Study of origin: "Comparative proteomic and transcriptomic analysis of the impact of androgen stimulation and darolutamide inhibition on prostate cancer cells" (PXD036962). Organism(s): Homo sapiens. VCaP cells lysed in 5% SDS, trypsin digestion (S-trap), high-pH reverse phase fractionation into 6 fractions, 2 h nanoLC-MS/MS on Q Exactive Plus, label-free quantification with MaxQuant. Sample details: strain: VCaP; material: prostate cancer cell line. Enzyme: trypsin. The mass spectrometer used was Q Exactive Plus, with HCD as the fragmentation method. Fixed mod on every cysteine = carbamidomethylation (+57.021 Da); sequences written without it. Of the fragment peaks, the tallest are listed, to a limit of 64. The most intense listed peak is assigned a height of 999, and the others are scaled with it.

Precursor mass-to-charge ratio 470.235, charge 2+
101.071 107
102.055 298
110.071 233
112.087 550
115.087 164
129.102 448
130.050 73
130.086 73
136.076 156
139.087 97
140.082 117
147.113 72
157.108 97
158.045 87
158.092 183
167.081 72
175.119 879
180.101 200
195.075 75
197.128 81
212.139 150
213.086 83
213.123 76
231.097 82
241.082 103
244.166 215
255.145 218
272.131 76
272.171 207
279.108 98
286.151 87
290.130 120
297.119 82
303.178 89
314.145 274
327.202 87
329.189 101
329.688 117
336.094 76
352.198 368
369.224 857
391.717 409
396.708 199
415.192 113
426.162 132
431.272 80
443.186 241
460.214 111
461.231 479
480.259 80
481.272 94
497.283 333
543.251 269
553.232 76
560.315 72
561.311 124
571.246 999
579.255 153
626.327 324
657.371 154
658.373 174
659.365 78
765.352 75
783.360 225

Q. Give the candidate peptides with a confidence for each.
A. {"[Formyl]-EREQPPR": "high"}

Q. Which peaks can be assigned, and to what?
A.
  101.071 imm(Q)
  102.055 imm(E)
  112.087 imm(R-17)
  130.050 a1
  157.108 y1-18
  158.045 b1
  158.092 y1-17
  175.119 y1
  255.145 y2-17
  272.171 y2
  286.151 a2
  297.119 b2-17
  314.145 b2
  352.198 y3-17
  369.224 y3
  391.717 y6^2
  415.192 a3
  426.162 b3-17
  443.186 b3
  461.231 parent-18^2
  480.259 y4-17
  497.283 y4
  543.251 a4
  553.232 b4-18
  571.246 b4
  626.327 y5
  765.352 b6